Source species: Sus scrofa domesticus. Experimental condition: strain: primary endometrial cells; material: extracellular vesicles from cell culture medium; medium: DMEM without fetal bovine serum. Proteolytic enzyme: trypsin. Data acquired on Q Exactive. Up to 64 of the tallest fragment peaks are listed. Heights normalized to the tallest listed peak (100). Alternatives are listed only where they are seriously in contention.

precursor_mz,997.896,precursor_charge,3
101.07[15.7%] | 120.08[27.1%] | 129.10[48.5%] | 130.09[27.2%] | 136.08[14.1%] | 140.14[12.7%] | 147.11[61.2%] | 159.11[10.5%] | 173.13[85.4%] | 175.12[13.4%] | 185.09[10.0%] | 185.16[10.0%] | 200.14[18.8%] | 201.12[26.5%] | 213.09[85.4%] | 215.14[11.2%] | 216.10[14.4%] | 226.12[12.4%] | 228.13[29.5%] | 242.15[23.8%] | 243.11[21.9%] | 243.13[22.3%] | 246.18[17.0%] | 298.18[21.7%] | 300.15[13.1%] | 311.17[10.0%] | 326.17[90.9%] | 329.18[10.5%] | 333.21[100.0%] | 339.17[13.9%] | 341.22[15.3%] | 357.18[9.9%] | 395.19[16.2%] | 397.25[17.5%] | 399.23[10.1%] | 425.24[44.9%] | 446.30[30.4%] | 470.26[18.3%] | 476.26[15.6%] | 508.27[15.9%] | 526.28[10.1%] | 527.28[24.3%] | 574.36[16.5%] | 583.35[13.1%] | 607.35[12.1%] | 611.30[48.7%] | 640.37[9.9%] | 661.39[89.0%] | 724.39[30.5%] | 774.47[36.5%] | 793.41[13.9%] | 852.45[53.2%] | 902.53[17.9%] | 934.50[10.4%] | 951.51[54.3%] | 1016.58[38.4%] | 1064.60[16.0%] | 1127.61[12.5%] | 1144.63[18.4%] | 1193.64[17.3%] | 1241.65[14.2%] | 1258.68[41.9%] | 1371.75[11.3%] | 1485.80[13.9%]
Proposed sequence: SIPDIVGELQVIELNLNQNQISQISVK
Match probability: 90%
Monoisotopic mass: 2990.6288 Da
Backbone bonds with an ion: 16 of 26
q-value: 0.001
Residues the ladder does not order: S1-I2, D4-I5, V6-L14
Peak assignments:
101.07	imm(Q)
129.10	y1-H2O
130.09	y1-NH3
147.11	y1
173.13	a2
185.09	int(PD-CO)
200.14	int(QV-CO)
201.12	b2
213.09	int(PD)
215.14	y4-NH3++
216.10	int(SQ)
228.13	int(QV)
242.15	int(LQ)
243.11	int(NQ)
243.13	int(EL)
246.18	y2
298.18	b3
300.15	int(GEL)
311.17	int(QIS-H2O)
326.17	int(IPD)
329.18	int(QIS)
333.21	y3
339.17	int(ELN-H2O)
341.22	int(LQV)
357.18	int(ELN)
395.19	b4-H2O
399.23	int(IVGE)
425.24	int(PDIV)
446.30	y4
470.26	int(ELQV)
508.27	b5-H2O
526.28	b5
574.36	y5
607.35	b6-H2O
611.30	int(PDIVGE)
661.39	y6
774.47	y7
793.41	b8-H2O
902.53	y8
1016.58	y9
1127.61	y10-NH3
1144.63	y10
1241.65	y11-NH3
1258.68	y11
1371.75	y12
1485.80	y13